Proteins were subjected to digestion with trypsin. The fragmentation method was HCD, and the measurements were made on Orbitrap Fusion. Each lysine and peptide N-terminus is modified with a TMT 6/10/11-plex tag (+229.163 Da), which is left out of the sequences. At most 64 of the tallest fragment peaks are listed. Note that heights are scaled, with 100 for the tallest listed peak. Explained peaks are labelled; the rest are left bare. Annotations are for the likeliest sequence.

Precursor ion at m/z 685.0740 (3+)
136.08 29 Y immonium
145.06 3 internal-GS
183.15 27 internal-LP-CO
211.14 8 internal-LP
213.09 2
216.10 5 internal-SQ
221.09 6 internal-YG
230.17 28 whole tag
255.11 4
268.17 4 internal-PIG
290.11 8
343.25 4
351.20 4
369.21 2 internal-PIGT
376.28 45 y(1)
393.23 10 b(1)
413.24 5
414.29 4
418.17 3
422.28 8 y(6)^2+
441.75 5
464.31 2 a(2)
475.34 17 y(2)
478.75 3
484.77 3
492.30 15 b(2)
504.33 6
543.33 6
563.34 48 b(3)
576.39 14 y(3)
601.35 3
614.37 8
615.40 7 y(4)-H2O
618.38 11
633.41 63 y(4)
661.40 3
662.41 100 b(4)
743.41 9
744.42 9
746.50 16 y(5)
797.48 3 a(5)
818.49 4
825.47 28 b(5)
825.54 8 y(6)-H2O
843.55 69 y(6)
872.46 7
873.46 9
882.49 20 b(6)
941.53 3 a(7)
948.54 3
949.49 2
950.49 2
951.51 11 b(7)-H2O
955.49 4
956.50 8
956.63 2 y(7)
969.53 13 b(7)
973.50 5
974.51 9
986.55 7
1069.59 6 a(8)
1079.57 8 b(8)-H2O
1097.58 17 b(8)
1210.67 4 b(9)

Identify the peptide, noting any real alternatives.
1) YVAVYGSQLPIGTVK 99%